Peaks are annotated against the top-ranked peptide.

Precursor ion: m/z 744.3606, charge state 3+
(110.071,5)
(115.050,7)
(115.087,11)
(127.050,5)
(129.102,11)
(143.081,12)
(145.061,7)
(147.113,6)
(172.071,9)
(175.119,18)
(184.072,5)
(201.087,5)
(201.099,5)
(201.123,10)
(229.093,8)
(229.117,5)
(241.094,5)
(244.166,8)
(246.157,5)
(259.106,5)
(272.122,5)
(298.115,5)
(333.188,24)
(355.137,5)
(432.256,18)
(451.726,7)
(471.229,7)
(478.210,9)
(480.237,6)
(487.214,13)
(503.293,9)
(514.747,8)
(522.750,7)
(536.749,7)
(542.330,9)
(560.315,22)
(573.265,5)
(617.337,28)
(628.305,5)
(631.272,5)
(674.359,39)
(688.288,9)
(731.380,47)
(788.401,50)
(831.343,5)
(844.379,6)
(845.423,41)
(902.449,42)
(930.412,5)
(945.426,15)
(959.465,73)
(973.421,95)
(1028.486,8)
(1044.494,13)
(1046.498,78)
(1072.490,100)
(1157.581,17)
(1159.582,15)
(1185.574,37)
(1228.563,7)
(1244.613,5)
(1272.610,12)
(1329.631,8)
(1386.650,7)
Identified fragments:
- y1 +R, 175.119
- y2 +A, 246.157
- y3 +S, 333.188
- y4 +V, 432.256
- y5 +A, 503.293
- y6 +G, 560.315
- y7 +G, 617.337
- y8 +G, 674.359
- y9 +G, 731.380
- y10 +G, 788.401
- y11 +G, 845.423
- y12 +G, 902.449
- y12^2, 451.726
- y13 +G, 959.465
- y13^2, 480.237
- y14 +S, 1046.498
- y15 +L, 1159.582
- b2 +AA, 143.081
- b3 +E, 272.122
- b6 +EAR, 628.305
- b8 +ES, 844.379
- b9 +E, 973.421
- b9^2, 487.214
- b10 +V, 1072.490
- b10^2, 536.749
- b11 +L, 1185.574
- b12 +S, 1272.610
- b13 +G, 1329.631
- b14 +G, 1386.650
- y13-18^2, 471.229
- y14-18, 1028.486
- y14-18^2, 514.747
- b9-18^2, 478.210
- a2, 115.087
- a9, 945.426
- a10, 1044.494
- a11, 1157.581
- a12, 1244.613
- int GG, 115.050
- int SG-18, 127.050
- int SG, 145.061
- int GGG, 172.071
- int AE, 201.087
- int LS, 201.123
- int GGGG, 229.093
- int EV, 229.117
- int SGGG, 259.106
Assignment: AAEEARESEVLSGGGGGGGGAVSAR
ID confidence: near certain
Other contenders: none close
PTMs: none
Elemental formula: C88H147N31O37
Matched intensity: 90%
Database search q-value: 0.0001
From protein: Transporter (SLC6A11, E1BPI1)
Organism: Bos taurus

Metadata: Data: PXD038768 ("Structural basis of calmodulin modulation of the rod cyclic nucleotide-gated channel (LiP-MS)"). Organism of origin: Bos taurus. Sample conditions: material: rod outer segment membranes. Digestion protease: trypsin. MS/MS on Orbitrap Exploris 480, fragmentation by HCD.